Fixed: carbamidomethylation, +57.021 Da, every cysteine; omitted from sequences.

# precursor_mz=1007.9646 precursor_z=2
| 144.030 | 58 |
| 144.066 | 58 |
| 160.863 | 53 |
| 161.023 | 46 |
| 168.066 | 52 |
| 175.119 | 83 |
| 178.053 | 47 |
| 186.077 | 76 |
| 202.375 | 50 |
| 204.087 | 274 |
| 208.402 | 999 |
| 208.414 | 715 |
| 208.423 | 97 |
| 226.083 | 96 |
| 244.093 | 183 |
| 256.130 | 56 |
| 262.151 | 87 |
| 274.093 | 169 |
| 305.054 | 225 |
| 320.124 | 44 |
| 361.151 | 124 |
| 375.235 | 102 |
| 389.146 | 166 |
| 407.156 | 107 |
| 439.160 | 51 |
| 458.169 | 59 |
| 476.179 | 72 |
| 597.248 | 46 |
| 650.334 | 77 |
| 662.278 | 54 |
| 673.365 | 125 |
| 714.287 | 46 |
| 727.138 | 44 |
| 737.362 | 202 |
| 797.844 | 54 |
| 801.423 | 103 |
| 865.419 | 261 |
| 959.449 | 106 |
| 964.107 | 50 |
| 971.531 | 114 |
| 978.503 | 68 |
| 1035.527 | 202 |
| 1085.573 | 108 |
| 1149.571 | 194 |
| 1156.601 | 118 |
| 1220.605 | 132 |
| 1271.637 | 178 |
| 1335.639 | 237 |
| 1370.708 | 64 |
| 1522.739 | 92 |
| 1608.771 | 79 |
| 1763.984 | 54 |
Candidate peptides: {"ENYSSVDANGIQSQM[+15.9949]LSR": "99%"}
Modified residues: oxidation on M15
Precursor error: +4.2 ppm
Bonds covered: 13 of 17
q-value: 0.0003
Taxon: Mus musculus
Neutral mass: 2013.915 Da
Order not fixed by the main ion series: E1-N2, S4-V6, Q14-M15
Fragment ions: {"y7": 865.419, "y12": 1335.639, "y9": 1035.527, "y6": 737.362, "y10": 1149.571, "b2": 244.093, "y12-CH4SO": 1271.637, "b3-H2O": 389.146, "y11": 1220.605, "y6-CH4SO": 673.365, "y11-CH4SO": 1156.601, "y9-CH4SO": 971.531, "y10-CH4SO": 1085.573, "b3": 407.156, "y7-CH4SO": 801.423, "y3": 375.235, "b2-H2O": 226.083, "y2": 262.151, "y1": 175.119, "y15": 1608.771, "y5": 650.334, "b4-H2O": 476.179, "y8": 978.503, "y13-CH4SO": 1370.708, "b6-H2O": 662.278}

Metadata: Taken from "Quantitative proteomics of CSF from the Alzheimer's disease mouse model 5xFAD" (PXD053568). The sample was obtained from Mus musculus. Sample details: material: cerebrospinal fluid. The protease used was trypsin. Data were collected with HCD fragmentation on Q Exactive HF.